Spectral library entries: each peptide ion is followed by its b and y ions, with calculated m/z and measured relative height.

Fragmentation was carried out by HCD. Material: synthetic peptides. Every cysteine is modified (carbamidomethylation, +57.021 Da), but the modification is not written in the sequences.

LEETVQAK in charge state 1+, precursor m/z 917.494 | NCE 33
147.113 -> I=9 y1,
218.150 -> I=20 y2,
243.134 -> I=77 b2,
346.208 -> I=100 y3,
372.177 -> I=46 b3,
445.277 -> I=59 y4,
473.224 -> I=71 b4,
546.325 -> I=42 y5,
572.293 -> I=24 b5,
675.367 -> I=38 y6,
700.351 -> I=12 b6,
771.388 -> I=11 b7

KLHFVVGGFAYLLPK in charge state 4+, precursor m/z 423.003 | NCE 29
147.113 -> I=14 y1,
244.166 -> I=100 y2,
313.195 -> I=2 b5++,
317.202 -> I=4 y5++,
357.250 -> I=30 y3,
379.245 -> I=3 b3,
391.240 -> I=3 b7++,
419.750 -> I=19 b8++,
470.334 -> I=27 y4,
483.276 -> I=2 y9++,
493.285 -> I=17 b9++,
526.314 -> I=3 b4,
528.803 -> I=10 b10++,
610.335 -> I=2 b11++,
625.382 -> I=5 b5,
633.397 -> I=18 y5,
704.434 -> I=4 y6,
724.450 -> I=4 b6,
781.472 -> I=2 b7,
838.493 -> I=26 b8,
985.562 -> I=13 b9,
1056.599 -> I=9 b10,
1219.662 -> I=2 b11

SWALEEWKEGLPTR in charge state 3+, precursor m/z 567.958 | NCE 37
175.119 -> I=59 y1,
274.119 -> I=57 b2,
276.167 -> I=5 y2,
345.156 -> I=8 b3,
373.219 -> I=54 y3,
400.735 -> I=13 y7++,
486.303 -> I=7 y4,
493.775 -> I=9 y8++,
543.325 -> I=74 y5,
558.296 -> I=10 y9++,
622.817 -> I=10 y10++,
672.367 -> I=100 y6,
679.359 -> I=13 y11++,
714.878 -> I=28 y12++,
800.462 -> I=60 y7,
986.542 -> I=38 y8,
1115.584 -> I=15 y9,
1244.627 -> I=15 y10

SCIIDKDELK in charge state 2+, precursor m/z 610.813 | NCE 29
147.113 -> I=30 y1,
248.070 -> I=100 b2,
260.197 -> I=30 y2,
361.154 -> I=45 b3,
389.239 -> I=9 y3,
430.740 -> I=3 y7++,
474.238 -> I=8 b4,
487.282 -> I=16 y8++,
504.266 -> I=10 y4,
567.297 -> I=26 y9++,
589.265 -> I=8 b5,
632.361 -> I=27 y5,
717.360 -> I=1 b6,
747.388 -> I=49 y6,
832.387 -> I=14 b7,
860.472 -> I=88 y7,
961.430 -> I=32 b8,
973.556 -> I=63 y8,
1074.514 -> I=12 b9

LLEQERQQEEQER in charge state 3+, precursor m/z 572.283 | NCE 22
227.175 -> I=16 b2,
356.218 -> I=2 b3,
513.272 -> I=2 b8++,
551.765 -> I=4 y8++,
561.263 -> I=3 y4,
577.794 -> I=3 b9++,
616.287 -> I=8 y9++,
680.316 -> I=19 y10++,
690.305 -> I=3 y5,
744.837 -> I=100 y11++,
801.379 -> I=21 y12++

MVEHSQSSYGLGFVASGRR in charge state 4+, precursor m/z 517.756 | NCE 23
231.116 -> I=8 b2,
340.530 -> I=2 y10+++,
356.658 -> I=6 b6++,
394.884 -> I=8 y11+++,
396.727 -> I=4 y7++,
400.174 -> I=6 b7++,
425.238 -> I=37 y8++,
443.690 -> I=3 b8++,
481.780 -> I=15 y9++,
497.218 -> I=1 b4,
510.291 -> I=100 y10++,
553.732 -> I=3 b10++,
570.289 -> I=6 y16+++,
591.823 -> I=53 y11++,
613.303 -> I=41 y17+++,
635.339 -> I=19 y12++,
646.326 -> I=67 y18+++,
678.855 -> I=22 y13++,
712.308 -> I=4 b6,
742.884 -> I=2 y14++,
786.400 -> I=6 y15++,
799.340 -> I=5 b7,
886.372 -> I=8 b8,
1106.457 -> I=5 b10

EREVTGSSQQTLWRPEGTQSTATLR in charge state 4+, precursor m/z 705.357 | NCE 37
175.119 -> I=47 y1,
286.151 -> I=4 b2,
288.203 -> I=6 y2,
389.251 -> I=11 y3,
415.194 -> I=11 b3,
460.288 -> I=21 y4,
514.262 -> I=26 b4,
532.273 -> I=4 y10++,
551.760 -> I=4 b10++,
561.336 -> I=18 y5,
580.799 -> I=8 y11++,
602.284 -> I=7 b11++,
615.310 -> I=26 b5,
648.367 -> I=44 y6,
658.849 -> I=19 y12++,
672.331 -> I=38 b6,
724.354 -> I=6 b19+++,
751.889 -> I=86 y13++,
759.363 -> I=46 b7,
776.426 -> I=10 y7,
808.431 -> I=68 y14++,
829.916 -> I=7 b14++,
846.395 -> I=28 b8,
858.955 -> I=100 y15++,
922.984 -> I=53 y16++,
934.495 -> I=19 y9,
974.454 -> I=24 b9,
987.014 -> I=5 y17++,
1021.998 -> I=7 b18++,
1102.512 -> I=6 b10,
1160.591 -> I=37 y11

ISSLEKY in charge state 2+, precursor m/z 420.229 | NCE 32
182.081 -> I=14 y1,
201.123 -> I=47 b2,
288.155 -> I=18 b3,
310.176 -> I=100 y2,
439.219 -> I=30 y3,
552.303 -> I=12 y4,
639.335 -> I=37 y5,
726.367 -> I=73 y6

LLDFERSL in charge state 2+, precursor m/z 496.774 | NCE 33
132.102 -> I=1 y1,
227.175 -> I=10 b2,
342.202 -> I=4 b3,
375.235 -> I=5 y3,
504.278 -> I=7 y4,
651.346 -> I=31 y5,
766.373 -> I=100 y6,
861.446 -> I=1 b7,
879.457 -> I=23 y7

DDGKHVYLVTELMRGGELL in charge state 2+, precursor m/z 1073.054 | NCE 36
132.102 -> I=2 y1,
231.061 -> I=5 b2,
288.083 -> I=2 b3,
416.178 -> I=12 b4,
553.237 -> I=33 b5,
629.309 -> I=2 b11++,
644.373 -> I=14 y6,
652.305 -> I=100 b6,
775.413 -> I=21 y7,
815.368 -> I=40 b7,
865.469 -> I=19 y15++,
888.497 -> I=37 y8,
928.452 -> I=28 b8,
950.965 -> I=14 b17++,
958.027 -> I=14 y17++,
1007.507 -> I=9 b18++,
1015.541 -> I=7 y18++,
1017.540 -> I=23 y9,
1027.521 -> I=14 b9,
1118.587 -> I=86 y10,
1217.656 -> I=88 y11,
1257.611 -> I=2 b11,
1330.740 -> I=65 y12,
1493.803 -> I=84 y13,
1592.872 -> I=16 y14